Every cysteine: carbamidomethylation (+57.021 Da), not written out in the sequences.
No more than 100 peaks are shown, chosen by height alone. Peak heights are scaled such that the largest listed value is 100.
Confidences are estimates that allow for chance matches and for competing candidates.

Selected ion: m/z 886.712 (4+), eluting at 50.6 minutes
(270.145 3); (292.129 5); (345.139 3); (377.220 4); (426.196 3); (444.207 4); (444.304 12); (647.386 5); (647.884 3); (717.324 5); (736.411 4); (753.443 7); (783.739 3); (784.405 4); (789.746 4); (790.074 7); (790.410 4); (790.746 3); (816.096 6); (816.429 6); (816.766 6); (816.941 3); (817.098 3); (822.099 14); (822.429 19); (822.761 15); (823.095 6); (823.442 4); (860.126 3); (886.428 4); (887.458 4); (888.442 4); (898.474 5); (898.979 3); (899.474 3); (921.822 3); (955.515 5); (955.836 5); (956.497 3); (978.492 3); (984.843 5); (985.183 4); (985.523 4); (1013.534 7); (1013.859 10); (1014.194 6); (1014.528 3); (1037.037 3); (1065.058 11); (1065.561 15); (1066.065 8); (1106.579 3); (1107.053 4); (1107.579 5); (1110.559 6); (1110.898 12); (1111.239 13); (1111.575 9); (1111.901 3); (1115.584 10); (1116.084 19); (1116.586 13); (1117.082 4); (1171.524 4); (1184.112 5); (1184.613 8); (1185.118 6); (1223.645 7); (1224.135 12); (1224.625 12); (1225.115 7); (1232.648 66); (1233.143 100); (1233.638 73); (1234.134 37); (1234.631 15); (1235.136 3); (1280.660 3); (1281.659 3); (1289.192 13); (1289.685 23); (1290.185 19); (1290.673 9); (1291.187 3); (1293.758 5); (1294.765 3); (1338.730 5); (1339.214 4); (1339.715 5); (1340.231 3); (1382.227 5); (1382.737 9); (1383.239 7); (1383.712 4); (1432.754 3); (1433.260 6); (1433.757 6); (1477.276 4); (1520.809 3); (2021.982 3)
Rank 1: TLSGFSSTSVLPHTGYIYHSDIVQSLPPDLRR
Match probability: 99%
PTMs: none
Elemental formula: C159H247N43O49
Protein: U4/U6 small nuclear ribonucleoprotein Prp31 (PRPF31, Q8WWY3)
Organism: Homo sapiens
Precursor neutral mass: 3542.819 Da
Order taken from the database: T1-L2, S3-F5, G15-I17, H19-D21, I22-L26, P27-D29, L30-R32
Fragment assignments: 444.304 = y3, 753.443 = y6, 377.220 = y6++, 1293.758 = y11, 647.386 = y11++, 816.941 = y14++, 898.474 = y15++, 1065.058 = y18++, 1115.584 = y19++, 1184.112 = y20++, 789.746 = y20+++, 1232.648 = y21++, 822.099 = y21+++, 1289.192 = y22++, 1338.730 = y23++, 1382.227 = y24++, 921.822 = y24+++, 1432.754 = y25++, 955.515 = y25+++, 1013.534 = y27+++, 1110.559 = y30+++, 736.411 = y6-NH3, 1106.579 = y19-H2O++, 1107.053 = y19-NH3++, 1223.645 = y21-H2O++, 1224.135 = y21-NH3++, 1280.660 = y22-NH3++, 292.129 = internal SGF, 647.884 = y11++ M+1, 790.074 = y20+++ M+1, 790.410 = y20+++ M+2, 790.746 = y20+++ M+3, 822.429 = y21+++ M+1, 822.761 = y21+++ M+2, 823.095 = y21+++ M+3, 898.979 = y15++ M+1, 899.474 = y15++ M+2, 1065.561 = y18++ M+1, 1066.065 = y18++ M+2, 1110.898 = y30+++ M+1, 1111.239 = y30+++ M+2, 1111.575 = y30+++ M+3, 1116.084 = y19++ M+1, 1116.586 = y19++ M+2, 1117.082 = y19++ M+3, 1184.613 = y20++ M+1, 1185.118 = y20++ M+2, 1233.143 = y21++ M+1, 1233.638 = y21++ M+2, 1234.134 = y21++ M+3, 1289.685 = y22++ M+1, 1290.185 = y22++ M+2, 1294.765 = y11 M+1, 1382.737 = y24++ M+1, 1383.239 = y24++ M+2, 1433.260 = y25++ M+1, 1433.757 = y25++ M+2

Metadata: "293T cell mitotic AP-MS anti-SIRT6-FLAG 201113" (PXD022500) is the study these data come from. Sample origin: Homo sapiens. The sample: strain: HEK293T; material: cells; treatment: paclitaxel (mitotic arrest); time: mitosis; medium: DMEM with 10% fetal bovine serum; extract: anti-FLAG immunoprecipitation, in-gel digest. Proteins were subjected to digestion with trypsin. Instrument: Q Exactive HF; fragmentation: HCD.